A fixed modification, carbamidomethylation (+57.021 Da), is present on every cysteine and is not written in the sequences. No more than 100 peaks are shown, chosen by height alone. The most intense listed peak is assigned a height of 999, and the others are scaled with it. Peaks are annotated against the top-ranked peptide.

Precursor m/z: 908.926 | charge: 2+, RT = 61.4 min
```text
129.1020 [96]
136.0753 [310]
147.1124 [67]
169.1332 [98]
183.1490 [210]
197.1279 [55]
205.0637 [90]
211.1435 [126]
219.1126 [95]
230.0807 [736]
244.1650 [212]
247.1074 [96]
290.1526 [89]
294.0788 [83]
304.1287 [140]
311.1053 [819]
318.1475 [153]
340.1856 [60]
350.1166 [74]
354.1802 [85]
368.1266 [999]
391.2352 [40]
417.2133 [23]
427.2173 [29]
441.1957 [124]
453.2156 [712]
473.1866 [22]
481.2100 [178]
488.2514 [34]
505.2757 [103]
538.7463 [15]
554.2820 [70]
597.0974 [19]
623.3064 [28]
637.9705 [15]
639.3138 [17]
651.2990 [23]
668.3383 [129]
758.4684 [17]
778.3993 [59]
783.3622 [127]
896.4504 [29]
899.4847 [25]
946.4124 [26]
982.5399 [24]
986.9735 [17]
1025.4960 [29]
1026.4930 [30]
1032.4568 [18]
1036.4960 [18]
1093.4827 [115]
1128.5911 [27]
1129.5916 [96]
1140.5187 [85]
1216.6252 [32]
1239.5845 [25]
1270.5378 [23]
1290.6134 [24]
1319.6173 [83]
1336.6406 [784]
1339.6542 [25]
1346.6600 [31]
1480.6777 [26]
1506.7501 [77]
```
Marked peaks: 147.1124 is y1 | 244.1650 is y2 | 391.2352 is y3 | 505.2757 is y4 | 668.3383 is y5 | 783.3622 is y6 | 896.4504 is y7 | 1025.4960 is y8 | 1140.5187 is y9 | 1239.5845 is y10 | 1336.6406 is y11 | 1506.7501 is y13 | 311.1053 is b2 | 368.1266 is b3 | 481.2100 is b4 | 129.1020 is y1-H2O | 488.2514 is y4-NH3 | 1319.6173 is y11-NH3 | 247.1074 is b2-CH4SO | 304.1287 is b3-CH4SO | 350.1166 is b3-H2O | 417.2133 is b4-CH4SO | 453.2156 is a4 | 169.1332 is internal PV-CO | 183.1490 is internal IP-CO | 197.1279 is internal PV | 205.0637 is internal M(ox)G | 211.1435 is internal IP | 318.1475 is internal M(ox)GI | 441.1957 is internal PVDE | 473.1866 is internal DEID | 554.2820 is internal PVDEI | 136.0753 is immonium Y | 1026.4930 is y8 13C
Match: YM(ox)GIPVDEIDYNFPK [99%]
Modifications: oxidation on M2
Bonds covered: 13 of 14
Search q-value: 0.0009
Precursor neutral mass: 1815.837 Da
Order not shown by the fragments: Y1-M2

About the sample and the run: Digest: trypsin. Instrument used: Q Exactive HF.